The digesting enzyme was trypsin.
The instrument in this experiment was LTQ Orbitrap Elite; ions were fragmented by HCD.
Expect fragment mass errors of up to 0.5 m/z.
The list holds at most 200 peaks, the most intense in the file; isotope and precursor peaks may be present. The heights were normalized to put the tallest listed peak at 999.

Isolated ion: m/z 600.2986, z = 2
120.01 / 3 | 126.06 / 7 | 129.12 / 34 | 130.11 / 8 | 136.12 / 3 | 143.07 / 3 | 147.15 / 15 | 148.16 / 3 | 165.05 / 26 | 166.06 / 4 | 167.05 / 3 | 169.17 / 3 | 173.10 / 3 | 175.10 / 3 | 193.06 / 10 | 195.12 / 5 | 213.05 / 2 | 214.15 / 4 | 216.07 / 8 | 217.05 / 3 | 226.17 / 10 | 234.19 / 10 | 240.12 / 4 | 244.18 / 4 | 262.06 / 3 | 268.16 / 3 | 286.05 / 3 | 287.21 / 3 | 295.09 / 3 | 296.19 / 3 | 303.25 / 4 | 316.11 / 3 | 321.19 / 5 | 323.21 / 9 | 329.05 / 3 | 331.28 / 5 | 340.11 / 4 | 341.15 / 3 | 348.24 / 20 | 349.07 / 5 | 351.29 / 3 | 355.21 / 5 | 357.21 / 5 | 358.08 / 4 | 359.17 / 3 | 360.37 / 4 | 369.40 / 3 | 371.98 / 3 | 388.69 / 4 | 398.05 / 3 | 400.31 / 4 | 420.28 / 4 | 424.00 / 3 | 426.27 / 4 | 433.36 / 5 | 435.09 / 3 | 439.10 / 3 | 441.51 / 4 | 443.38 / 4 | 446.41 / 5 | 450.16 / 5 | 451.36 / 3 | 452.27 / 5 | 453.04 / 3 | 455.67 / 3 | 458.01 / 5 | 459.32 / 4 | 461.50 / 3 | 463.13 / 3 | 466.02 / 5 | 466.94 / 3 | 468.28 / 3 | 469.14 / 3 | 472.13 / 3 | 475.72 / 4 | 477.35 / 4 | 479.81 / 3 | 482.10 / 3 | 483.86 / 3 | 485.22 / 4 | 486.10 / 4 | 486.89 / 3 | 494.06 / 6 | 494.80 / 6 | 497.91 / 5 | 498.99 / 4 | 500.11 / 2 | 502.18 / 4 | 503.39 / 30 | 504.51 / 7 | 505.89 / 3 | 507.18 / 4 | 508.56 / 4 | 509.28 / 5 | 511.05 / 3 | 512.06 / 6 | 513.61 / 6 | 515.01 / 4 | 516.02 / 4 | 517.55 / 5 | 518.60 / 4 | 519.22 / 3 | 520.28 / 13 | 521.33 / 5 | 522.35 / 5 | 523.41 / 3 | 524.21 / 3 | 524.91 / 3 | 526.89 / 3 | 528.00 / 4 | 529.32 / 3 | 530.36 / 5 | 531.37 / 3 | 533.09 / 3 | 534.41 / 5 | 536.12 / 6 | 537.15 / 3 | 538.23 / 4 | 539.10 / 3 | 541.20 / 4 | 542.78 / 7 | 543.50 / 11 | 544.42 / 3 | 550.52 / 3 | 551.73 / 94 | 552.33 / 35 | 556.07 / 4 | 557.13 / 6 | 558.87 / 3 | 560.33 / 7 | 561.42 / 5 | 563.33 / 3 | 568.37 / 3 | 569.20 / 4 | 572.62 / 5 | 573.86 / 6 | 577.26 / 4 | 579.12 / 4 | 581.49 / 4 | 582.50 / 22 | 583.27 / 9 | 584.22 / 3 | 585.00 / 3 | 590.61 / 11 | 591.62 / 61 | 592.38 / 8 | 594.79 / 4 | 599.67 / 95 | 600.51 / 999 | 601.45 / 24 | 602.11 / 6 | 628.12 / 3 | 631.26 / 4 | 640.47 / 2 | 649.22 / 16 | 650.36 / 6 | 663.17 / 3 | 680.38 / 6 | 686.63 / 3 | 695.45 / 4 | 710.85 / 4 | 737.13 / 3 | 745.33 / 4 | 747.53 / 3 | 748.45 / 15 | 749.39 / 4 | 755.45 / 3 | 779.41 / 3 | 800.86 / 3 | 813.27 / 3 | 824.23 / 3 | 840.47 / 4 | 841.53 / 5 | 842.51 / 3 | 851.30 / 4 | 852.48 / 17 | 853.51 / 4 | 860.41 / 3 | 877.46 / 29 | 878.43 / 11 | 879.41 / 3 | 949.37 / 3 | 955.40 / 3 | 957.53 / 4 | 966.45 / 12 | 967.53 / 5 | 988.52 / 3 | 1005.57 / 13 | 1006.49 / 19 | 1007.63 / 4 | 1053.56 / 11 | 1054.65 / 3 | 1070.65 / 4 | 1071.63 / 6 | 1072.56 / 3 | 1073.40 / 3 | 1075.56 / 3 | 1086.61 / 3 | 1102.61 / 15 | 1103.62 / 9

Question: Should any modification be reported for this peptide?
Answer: Nope.

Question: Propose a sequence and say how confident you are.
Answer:
  PPKEVEGDNSK 99%

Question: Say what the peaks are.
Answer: 129.12 is y1-H2O, 147.15 is y1, 234.19 is y2, 323.21 is b3, 348.24 is y3, 452.27 is b4, 503.39 is y9++, 520.28 is y5, 521.33 is y5 13C, 534.41 is b5-NH3, 551.73 is y10++, 591.62 is precursor-H2O++, 649.22 is y6, 650.36 is y6 13C, 680.38 is b6, 748.45 is y7, 749.39 is y7 13C, 852.48 is b8, 853.51 is b8 13C, 877.46 is y8, 878.43 is y8 13C, 966.45 is b9, 967.53 is b9 13C, 1005.57 is y9, 1053.56 is b10, 1054.65 is b10 13C, 1102.61 is y10, 1103.62 is y10 13C

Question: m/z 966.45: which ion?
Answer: mz=966.45; ion=b9; description=the first 9 residues (PPKEVEGDN), charge 1+

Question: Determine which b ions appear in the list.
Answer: b3, b4, b6, b8, b9 and b10.

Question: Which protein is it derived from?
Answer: 4Fe-4S ferredoxin iron-sulfur binding domain protein (Ccel_3366, B8I1M0, Ruminiclostridium cellulolyticum), residues 111 to 121.